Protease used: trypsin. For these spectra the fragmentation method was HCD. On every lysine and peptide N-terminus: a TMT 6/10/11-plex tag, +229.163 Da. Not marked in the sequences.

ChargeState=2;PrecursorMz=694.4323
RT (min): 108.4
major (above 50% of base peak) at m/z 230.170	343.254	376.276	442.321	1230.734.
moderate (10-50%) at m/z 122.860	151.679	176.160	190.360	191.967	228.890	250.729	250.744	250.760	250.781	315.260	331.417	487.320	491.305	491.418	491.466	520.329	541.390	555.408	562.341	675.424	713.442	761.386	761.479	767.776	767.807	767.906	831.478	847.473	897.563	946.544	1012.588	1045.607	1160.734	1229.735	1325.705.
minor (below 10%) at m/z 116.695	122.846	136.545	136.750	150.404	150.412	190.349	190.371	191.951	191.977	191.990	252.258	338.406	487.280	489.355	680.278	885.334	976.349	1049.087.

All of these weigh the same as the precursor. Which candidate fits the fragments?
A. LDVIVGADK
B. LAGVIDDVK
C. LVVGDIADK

It is C, LVVGDIADK.

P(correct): 0.99
Ions assigned: y1+ = 376.276, y2+ = 491.305, y3+ = 562.341, y4+ = 675.424, y6+ = 847.473, y7+ = 946.544, y8+ = 1045.607, b1+ = 343.254, b2+ = 442.321, b3+ = 541.390, b5+ = 713.442, b7+ = 897.563, b8+ = 1012.588, a1+ = 315.260, intact tag = 230.170